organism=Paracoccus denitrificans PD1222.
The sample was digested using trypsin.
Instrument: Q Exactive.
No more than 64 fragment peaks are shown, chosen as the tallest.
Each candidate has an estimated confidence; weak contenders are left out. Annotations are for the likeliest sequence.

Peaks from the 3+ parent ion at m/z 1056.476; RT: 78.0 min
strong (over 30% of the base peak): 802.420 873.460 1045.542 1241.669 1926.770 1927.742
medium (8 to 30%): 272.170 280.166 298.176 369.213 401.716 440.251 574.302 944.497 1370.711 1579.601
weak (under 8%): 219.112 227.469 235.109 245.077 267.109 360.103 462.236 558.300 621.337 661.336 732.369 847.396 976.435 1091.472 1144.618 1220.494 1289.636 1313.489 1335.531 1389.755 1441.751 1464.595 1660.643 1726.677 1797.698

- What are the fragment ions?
  219.112 (int(FA)); 245.077 (int(DE)); 267.109 (b2); 272.170 (y2); 280.166 (int(PLS-H2O)); 298.176 (int(PLS)); 360.103 (int(DED)); 369.213 (int(PLSA)); 401.716 (y8++); 440.251 (int(PVTAA)); 558.300 (y6); 574.302 (b5); 621.337 (y13++); 661.336 (b6); 732.369 (b7); 802.420 (y8); 847.396 (b8); 873.460 (y9); 944.497 (y10); 976.435 (b9); 1045.542 (y11); 1091.472 (b10); 1144.618 (y12); 1220.494 (b11); 1241.669 (y13); 1335.531 (b12); 1370.711 (y14); 1441.751 (y15); 1464.595 (b13); 1579.601 (b14); 1726.677 (b15); 1797.698 (b16); 1926.770 (b17)

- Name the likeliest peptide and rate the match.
  HEPPLSADEDEDEDFAEPVTAAPFGAGTPR, probability 99%

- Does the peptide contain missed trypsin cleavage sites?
  No missed cleavages.

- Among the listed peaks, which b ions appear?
  b2, b5, b6, b7, b8, b9, b10, b11, b12, b13, b14, b15, b16 and b17.

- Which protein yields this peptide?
  DNA translocase FtsK (Pden_2673, A1B5G6), residues 334 to 363.

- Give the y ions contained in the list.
  y2, y6, y8, y9, y10, y11, y12, y13, y14 and y15.